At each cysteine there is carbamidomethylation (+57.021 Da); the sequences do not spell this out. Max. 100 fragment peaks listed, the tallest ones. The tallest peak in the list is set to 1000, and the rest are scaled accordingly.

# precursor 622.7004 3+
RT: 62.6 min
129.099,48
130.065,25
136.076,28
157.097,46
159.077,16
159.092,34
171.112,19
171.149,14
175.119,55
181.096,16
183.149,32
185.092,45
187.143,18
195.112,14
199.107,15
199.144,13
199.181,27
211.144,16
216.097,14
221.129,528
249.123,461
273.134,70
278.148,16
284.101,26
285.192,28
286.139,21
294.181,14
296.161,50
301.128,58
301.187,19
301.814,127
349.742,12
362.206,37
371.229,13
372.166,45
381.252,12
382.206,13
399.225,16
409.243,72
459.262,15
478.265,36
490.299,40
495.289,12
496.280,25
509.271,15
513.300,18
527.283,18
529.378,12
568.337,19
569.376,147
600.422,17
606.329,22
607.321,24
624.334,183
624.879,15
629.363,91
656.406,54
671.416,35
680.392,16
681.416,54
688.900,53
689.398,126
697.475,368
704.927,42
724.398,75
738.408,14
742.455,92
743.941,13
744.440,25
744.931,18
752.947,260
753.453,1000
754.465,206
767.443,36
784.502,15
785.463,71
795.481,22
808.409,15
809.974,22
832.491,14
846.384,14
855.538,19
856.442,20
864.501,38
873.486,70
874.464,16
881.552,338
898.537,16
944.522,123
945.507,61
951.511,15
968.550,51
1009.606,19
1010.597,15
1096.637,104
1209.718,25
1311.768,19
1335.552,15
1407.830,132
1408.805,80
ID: TFLPPTLSQPSPALLRK
P(correct): 95%
Molecular formula: C87H144N22O23
From protein: phosphoserine transaminase (SMACR_04494, A0A8S9A163)
Protein positions: 264-280
Precursor neutral mass: 1865.079 Da
Order taken from the database: T1-F2, P5-T6, L14-K17
Identified fragments: a2 221.13 | b2 249.12 | int PPT-H2O 278.15 | int PPT 296.16 | b3 362.21 | int PTLS 399.23 | int LPPT 409.24 | b4 459.26 | int PTLSQ 527.28 | y4 529.38 | y5 600.42 | int PPTLSQ 624.33 | y6 697.48 | y14-H2O^2 743.94 | y14-NH3^2 744.44 | y14^2 752.95 | y7 784.50 | y8 881.55 | y9 1009.61 | y10 1096.64 | y11 1209.72 | y13 1407.83

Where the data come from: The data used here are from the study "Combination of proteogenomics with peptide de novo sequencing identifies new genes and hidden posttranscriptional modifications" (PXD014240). In terms of species, the sample is from Sordaria macrospora. Cleavage enzyme: trypsin.